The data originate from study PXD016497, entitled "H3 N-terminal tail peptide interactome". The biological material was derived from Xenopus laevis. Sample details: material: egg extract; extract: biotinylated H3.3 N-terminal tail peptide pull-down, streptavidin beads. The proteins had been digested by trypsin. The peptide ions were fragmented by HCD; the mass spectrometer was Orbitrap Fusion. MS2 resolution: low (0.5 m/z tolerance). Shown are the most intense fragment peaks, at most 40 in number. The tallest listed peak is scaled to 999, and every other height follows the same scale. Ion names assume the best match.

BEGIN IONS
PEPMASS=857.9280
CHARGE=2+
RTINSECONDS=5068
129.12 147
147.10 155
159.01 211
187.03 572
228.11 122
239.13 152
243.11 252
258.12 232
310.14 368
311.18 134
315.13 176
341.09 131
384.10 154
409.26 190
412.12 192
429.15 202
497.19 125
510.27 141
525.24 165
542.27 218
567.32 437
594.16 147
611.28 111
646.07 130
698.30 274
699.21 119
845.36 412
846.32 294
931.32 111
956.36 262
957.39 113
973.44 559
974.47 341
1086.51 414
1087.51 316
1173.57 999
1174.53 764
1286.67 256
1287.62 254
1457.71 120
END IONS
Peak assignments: 147.10 is y1 +K; 310.14 is y2 +Y; 409.26 is y3 +V; 510.27 is y4 +T; 567.32 is y5 +G; 698.30 is y6 +M; 845.36 is y7 +F; 973.44 is y8 +Q; 1086.51 is y9 +I; 1173.57 is y10 +S; 1286.67 is y11 +L; 1457.71 is y13 +GN; 187.03 is b2 +DA; 258.12 is b3 +A; 315.13 is b4 +G; 429.15 is b5 +N; 542.27 is b6 +L; 129.12 is y1-H2O; 956.36 is y8-NH3; 412.12 is b5-NH3; 525.24 is b6-NH3; 611.28 is b7-H2O; 159.01 is a2; 699.21 is y6 13C; 957.39 is y8-NH3 13C; 974.47 is y8 13C; 1087.51 is y9 13C; 1174.53 is y10 13C; 1287.62 is y11 13C
Plausible peptides:
1. DAAGNLSIQFMGTVYK	99%
Calculated monoisotopic mass: 1713.8396 Da; Mass error: +1.1 ppm; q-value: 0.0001; Order not shown by the fragments: D1-A2